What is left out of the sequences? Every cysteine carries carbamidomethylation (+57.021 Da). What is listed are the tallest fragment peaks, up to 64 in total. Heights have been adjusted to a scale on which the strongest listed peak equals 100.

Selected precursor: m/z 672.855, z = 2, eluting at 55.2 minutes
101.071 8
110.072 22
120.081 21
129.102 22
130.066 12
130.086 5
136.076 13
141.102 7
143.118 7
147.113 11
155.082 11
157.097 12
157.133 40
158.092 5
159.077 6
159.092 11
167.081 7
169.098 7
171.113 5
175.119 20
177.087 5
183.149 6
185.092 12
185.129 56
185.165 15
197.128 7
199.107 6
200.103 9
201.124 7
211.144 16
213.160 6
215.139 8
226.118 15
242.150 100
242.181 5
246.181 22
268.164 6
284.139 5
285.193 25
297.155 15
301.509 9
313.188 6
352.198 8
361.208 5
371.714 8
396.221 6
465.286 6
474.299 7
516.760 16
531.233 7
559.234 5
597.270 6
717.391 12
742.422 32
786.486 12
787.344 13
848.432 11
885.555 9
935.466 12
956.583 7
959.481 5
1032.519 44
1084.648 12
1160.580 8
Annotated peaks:
y1 +K	147.113
y2 +V	246.181
y3 +D	361.208
y6 +GWL	717.391
y7 +M	848.432
y8 +S	935.466
y9 +P	1032.519
y9²⁺	516.760
y11 +GA	1160.580
b2 +LA	185.129
b3 +G	242.150
b4 +A	313.188
y1-H2O	129.102
y1-NH3	130.086
a2	157.133
a4	285.193
internal-AP-CO	141.102
internal-PS-CO	157.097
internal-PS-H2O	167.081
internal-AP	169.098
internal-PS	185.092
internal-AGA	200.103
internal-GAP	226.118
internal-AGAP	297.155
internal-PSMGW	559.234
W immonium	159.092
Match: LAGAPSMGWLDVK
Certainty: 99%
Monoisotopic mass: 1343.6908 Da | Share of listed intensity explained: 57% | Bond coverage: 9 of 12 | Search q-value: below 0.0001 | Protein match: Insulinase family protein (OGH68_27895, A0ABY6ID21) | Order not shown by the fragments: L1-A2, G8-L10

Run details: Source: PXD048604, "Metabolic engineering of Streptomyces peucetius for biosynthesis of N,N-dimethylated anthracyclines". The sample was obtained from Streptomyces peucetius subsp. caesius. The digestion used trypsin. Instrument: Q Exactive HF, HCD.